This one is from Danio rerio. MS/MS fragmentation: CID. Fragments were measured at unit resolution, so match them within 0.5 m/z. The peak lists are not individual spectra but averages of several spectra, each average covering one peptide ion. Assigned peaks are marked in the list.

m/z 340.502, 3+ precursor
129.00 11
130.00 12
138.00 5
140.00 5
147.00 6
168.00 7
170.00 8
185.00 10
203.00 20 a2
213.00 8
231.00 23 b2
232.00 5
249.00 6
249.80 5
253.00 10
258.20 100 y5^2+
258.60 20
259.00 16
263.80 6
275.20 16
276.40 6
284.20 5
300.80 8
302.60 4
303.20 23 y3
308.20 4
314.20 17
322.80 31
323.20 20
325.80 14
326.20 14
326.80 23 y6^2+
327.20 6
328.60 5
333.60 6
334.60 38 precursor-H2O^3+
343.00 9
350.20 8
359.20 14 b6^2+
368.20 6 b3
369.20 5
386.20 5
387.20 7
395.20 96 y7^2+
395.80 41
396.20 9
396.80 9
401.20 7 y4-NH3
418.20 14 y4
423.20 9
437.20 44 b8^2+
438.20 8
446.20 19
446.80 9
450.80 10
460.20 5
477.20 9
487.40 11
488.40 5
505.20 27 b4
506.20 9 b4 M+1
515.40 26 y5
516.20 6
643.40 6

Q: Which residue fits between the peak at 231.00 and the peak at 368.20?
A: Observed 137.20, residue mass 137.06, matched to histidine (H).

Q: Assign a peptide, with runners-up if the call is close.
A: TEHHPDGVK
Probability: 99%

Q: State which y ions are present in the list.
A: y3, y4, y5, y6 and y7.

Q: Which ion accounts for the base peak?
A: The peak at m/z 258.20 belongs to y5^2+, i.e. the last 5 residues (PDGVK), charge 2+.